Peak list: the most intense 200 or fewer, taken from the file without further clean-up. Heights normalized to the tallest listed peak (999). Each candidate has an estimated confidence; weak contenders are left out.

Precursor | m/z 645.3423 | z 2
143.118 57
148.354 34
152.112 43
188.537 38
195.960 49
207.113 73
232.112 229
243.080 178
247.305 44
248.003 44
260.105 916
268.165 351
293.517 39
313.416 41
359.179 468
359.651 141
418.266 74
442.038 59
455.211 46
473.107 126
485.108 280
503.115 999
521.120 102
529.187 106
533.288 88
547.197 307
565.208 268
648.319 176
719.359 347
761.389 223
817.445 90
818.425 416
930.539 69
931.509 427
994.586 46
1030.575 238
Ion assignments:
  260.105 b2
  359.179 b3
  931.509 y9
  818.425 y8
  719.359 y7
  1030.575 y10
  232.112 a2
  648.319 y6
  533.288 y5
  418.266 y4
Possible identities:
1. VC[Carbamidomethyl]VIVAN[Deamidated]DATVK (prob. 98%)
Modified residues: carbamidomethylation on C2 and deamidation on N7; Monoisotopic mass: 1288.6697 Da; Intensity explained: 47%; Backbone bonds with an ion: 7 of 11; Protein: Probable methylcrotonoyl-CoA carboxylase beta chain, mitochondrial (mccc-2, P34385); Protein positions: 175-186; Protein's organism: Caenorhabditis elegans; Measured neutral mass: 1288.670 Da

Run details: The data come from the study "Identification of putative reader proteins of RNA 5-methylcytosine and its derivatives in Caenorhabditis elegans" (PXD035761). Taxon: Caenorhabditis elegans. Digestion enzyme: trypsin. Analysis was carried out on Q Exactive. These are deconvoluted peaks, so an ion of higher charge, the precursor included, can appear at its 1+ m/z.